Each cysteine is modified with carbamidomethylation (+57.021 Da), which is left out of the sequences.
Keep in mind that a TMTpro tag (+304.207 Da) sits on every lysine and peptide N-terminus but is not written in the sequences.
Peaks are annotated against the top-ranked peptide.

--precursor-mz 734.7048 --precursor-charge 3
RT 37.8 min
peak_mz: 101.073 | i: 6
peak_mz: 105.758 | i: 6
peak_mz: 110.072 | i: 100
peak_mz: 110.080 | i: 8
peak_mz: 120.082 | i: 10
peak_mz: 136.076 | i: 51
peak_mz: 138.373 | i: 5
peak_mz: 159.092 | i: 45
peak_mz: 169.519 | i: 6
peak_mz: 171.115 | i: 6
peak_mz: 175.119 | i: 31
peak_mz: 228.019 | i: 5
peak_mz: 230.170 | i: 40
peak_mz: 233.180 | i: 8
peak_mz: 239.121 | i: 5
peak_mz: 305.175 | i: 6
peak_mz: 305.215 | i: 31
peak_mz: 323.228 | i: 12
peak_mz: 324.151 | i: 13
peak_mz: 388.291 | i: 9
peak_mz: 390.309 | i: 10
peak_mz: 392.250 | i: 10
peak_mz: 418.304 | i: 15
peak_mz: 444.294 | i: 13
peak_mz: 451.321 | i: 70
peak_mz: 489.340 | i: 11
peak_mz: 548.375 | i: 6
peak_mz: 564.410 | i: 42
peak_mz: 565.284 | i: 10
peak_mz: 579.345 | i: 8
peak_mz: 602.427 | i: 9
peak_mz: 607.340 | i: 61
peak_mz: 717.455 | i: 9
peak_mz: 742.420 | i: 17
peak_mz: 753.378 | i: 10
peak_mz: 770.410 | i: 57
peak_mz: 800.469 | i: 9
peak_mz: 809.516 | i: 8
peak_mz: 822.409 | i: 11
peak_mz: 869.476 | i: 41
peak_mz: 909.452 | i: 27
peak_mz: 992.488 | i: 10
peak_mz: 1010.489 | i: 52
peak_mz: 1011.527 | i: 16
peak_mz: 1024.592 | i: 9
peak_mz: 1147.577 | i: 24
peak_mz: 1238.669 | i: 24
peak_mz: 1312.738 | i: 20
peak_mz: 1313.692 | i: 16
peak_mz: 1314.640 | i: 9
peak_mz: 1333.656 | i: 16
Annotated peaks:
175.119  y1 +R
822.409  y7
909.452  y8 +S
1010.489  y9 +T
1147.577  y10 +H
1333.656  y11 +W
392.250  b1 +S
607.340  b3 +SQ
770.410  b4 +Y
869.476  b5 +V
992.488  y9-18
565.284  y10-18^2
753.378  b4-17
579.345  a3
101.073  imm. Q
110.072  imm. H
120.082  imm. F
136.076  imm. Y
159.092  imm. W
305.215  tag ion
Top hit: SSQYVWHTSSGENLFR
Confidence: 99%
Other candidates: -
PTMs: only the fixed ones | Calculated monoisotopic mass: 2201.0826 Da | Share of listed intensity explained: 58% | Source protein: NACHT and WD repeat domain-containing protein 2 (Nwd2, Q6P5U7) | Organism: Mus musculus | Stretches of unproven order: S2-Q3, S10-F15

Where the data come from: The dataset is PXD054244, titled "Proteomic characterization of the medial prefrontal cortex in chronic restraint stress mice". Species: Mus musculus. Conditions of this sample: material: medial prefrontal cortex. The protein sample was treated with trypsin for digestion. Instrument used: Orbitrap Fusion Lumos.